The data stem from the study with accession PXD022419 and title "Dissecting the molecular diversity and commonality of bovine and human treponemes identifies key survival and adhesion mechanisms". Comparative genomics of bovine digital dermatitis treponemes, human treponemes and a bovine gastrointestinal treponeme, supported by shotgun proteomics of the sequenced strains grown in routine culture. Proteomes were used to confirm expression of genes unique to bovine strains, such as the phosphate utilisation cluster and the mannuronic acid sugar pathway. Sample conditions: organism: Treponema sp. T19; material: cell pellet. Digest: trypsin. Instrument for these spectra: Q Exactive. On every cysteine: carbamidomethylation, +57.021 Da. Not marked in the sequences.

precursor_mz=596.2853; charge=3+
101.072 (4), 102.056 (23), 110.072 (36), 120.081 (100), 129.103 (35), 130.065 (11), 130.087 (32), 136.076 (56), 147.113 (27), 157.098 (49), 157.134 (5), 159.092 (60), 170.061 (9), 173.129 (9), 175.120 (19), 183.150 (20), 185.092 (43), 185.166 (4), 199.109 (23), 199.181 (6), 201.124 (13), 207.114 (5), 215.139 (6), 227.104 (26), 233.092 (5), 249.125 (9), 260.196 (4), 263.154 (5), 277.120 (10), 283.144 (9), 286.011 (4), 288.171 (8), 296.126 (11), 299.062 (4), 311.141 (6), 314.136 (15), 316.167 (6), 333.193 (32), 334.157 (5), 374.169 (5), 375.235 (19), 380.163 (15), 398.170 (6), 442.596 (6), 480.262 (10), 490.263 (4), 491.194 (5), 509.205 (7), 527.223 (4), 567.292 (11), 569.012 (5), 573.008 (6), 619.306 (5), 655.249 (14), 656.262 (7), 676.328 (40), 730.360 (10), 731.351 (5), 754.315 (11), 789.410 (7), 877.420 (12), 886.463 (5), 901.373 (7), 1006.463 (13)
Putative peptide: DWSHEVFPIGEDSLR (prob. 99%)
Modified residues: none
Molecular formula: C80H115N21O26
Calculated mass: 1785.8322 Da
Bond coverage: 9 of 14
Protein: pyridoxal kinase (HMPREF9195_00543, A0AA87THB8)
Protein positions: 47-61
Measured neutral mass: 1785.834 Da
Order not shown by the fragments: D1-E5, S13-L14
Annotated peaks: 102.056 immonium E, 110.072 immonium H, 120.081 immonium F, 159.092 immonium W, 175.120 y1+, 375.235 y3+, 490.263 y4+, 619.306 y5+, 655.249 b5+, 676.328 y6+, 754.315 b6+, 789.410 y7+, 886.463 y8+
Another precursor seems to contribute: SPEFYSFWK, charge 2, m/z 595.78; its peaks: 147.113 y1+, 185.092 b2+, 314.136 b3+, 333.193 y2+, 480.262 y3+, 567.292 y4+, 730.360 y5+, 877.420 y6+, 1006.463 y7+